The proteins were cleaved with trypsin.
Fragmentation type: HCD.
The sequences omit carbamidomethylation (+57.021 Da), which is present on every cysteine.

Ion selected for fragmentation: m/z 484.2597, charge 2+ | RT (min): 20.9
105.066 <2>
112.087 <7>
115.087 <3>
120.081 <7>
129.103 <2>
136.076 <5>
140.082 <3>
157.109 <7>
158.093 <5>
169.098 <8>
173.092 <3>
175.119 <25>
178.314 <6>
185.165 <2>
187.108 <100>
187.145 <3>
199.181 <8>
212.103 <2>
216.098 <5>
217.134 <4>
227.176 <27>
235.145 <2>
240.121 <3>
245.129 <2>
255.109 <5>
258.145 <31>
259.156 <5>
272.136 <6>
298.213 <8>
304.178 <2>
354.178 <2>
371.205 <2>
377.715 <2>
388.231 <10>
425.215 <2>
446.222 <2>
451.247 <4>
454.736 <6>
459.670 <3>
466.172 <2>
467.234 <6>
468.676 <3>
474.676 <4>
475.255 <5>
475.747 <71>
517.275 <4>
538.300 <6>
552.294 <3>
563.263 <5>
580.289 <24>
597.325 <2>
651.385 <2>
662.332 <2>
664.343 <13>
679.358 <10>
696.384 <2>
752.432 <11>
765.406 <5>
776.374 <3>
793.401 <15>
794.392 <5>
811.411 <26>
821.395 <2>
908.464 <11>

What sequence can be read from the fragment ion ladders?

The precursor's neutral mass is 966.505 Da, given m/z 484.2597 and charge 2+.

Start at 19.018 (water plus a proton) and follow the y series from the C-terminus:
y1 175.119: +156.101 = R
y3 388.231: +213.112 = a gap that fits G + R, or N + V (order open)
y4 517.275: +129.044 = E
y5 664.343: +147.068 = F
y6 811.411: +147.068 = F
Intact peptide (MH+) less the final y ion: 156.10 = R

Here is the b series, read from the N-terminus and starting from a proton (1.007):
b2 304.178: +303.171 = a gap that fits F + R (order open)
b3 451.247: +147.069 = F
b4 580.289: +129.042 = E
b5 679.358: +99.069 = V
b6 793.401: +114.043 = N
Final b -> MH+ less water: 156.10 = R

For the matched peptide, RFFEVNR, the calculated mass is 966.504 Da.

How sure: very strong
Peak labels: 475.747 -> precursor-NH3++, 811.411 -> y6, 175.119 -> y1, 580.289 -> b4, 793.401 -> b6, 664.343 -> y5, 679.358 -> b5, 388.231 -> y3, 112.087 -> Imm-R-NH3, 157.109 -> y1-H2O, 120.081 -> Imm-F, 272.136 -> y2-NH3, 794.392 -> y6-NH3, 765.406 -> a6, 475.255 -> precursor-H2O++, 563.263 -> b4-NH3, 158.093 -> y1-NH3, 451.247 -> b3, 517.275 -> y4, 776.374 -> b6-NH3, 552.294 -> a4, 662.332 -> b5-NH3, 304.178 -> b2, 371.205 -> y3-NH3